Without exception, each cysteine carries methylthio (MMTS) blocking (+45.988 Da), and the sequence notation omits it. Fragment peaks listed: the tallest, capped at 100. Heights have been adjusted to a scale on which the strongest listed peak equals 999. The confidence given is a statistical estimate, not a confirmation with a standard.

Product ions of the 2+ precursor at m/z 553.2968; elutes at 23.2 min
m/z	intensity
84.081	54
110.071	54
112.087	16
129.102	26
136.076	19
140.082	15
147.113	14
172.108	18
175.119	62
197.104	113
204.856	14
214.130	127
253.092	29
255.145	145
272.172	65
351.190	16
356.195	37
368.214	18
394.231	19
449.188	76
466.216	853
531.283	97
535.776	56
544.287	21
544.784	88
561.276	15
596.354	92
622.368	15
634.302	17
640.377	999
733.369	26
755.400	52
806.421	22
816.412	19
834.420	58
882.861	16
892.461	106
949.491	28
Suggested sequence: GRHDPAVTPR, probability 0.99
Molecular formula: C46H76N18O14 | Calculated mass: 1104.5788 Da | Precursor mass error: +0.2 ppm | Matched intensity: 86% | Bond coverage: 7 of 9 | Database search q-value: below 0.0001 | Organism: Saccharomyces cerevisiae | Observed mass: 1104.579 Da | Order taken from the database: G1-R2, P5-A6
Annotation: 110.071 = Imm-H, 112.087 = Imm-R-NH3, 175.119 = y1, 197.104 = b2-NH3, 214.130 = b2, 253.092 = int(HD), 255.145 = y2-NH3, 272.172 = y2, 351.190 = b3, 356.195 = y3-NH3, 449.188 = b4-NH3, 466.216 = b4, 544.287 = precursor-H2O++, 544.784 = precursor-NH3++, 622.368 = y6-H2O, 634.302 = b6, 640.377 = y6, 733.369 = b7, 755.400 = y7, 806.421 = a8, 816.412 = b8-H2O, 834.420 = b8, 892.461 = y8

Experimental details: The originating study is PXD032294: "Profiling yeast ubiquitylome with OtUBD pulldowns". Sampled organism(s): Saccharomyces cerevisiae. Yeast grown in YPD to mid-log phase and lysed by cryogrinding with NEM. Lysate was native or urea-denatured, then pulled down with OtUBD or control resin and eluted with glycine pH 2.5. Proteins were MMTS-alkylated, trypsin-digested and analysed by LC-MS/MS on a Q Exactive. Conditions of this sample: material: whole cell lysate, affinity pulldown eluate; medium: YPD; time: mid-exponential phase. The proteins were cleaved with trypsin. Instrument: Q Exactive.